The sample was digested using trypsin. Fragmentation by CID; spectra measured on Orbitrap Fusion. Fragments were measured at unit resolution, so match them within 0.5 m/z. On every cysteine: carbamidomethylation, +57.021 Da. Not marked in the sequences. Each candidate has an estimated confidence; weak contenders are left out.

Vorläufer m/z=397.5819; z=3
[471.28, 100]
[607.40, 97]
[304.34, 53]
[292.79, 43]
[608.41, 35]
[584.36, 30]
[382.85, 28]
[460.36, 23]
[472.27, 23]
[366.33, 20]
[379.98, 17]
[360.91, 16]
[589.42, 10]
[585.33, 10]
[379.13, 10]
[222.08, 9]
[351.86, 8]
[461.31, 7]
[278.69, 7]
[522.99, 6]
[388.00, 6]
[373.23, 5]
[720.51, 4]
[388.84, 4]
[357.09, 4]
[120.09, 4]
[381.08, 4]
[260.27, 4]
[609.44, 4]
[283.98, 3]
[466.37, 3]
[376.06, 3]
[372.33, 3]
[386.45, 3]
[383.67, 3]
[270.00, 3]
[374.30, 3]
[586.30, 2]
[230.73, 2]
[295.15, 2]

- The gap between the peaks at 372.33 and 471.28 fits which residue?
  That is a gap of 98.95, so it matches valine (V) (residue mass 99.07).

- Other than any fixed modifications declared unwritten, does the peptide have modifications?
  No, there is none to report.

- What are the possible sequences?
  KQDVIFSLLK, confident

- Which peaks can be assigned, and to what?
  immonium F = 120.09, y4++ = 230.73, y2+ = 260.27, b5++ = 292.79, y5++ = 304.34, y6-H2O++ = 351.86, y6++ = 360.91, b6++ = 366.33, b3+ = 372.33, y3+ = 373.23, y4+ = 460.36, y4+ 13C = 461.31, b8++ = 466.37, b4+ = 471.28, b4+ 13C = 472.27, b5+ = 584.36, b5+ 13C = 585.33, y5-H2O+ = 589.42, y5+ = 607.40, y5+ 13C = 608.41, y6+ = 720.51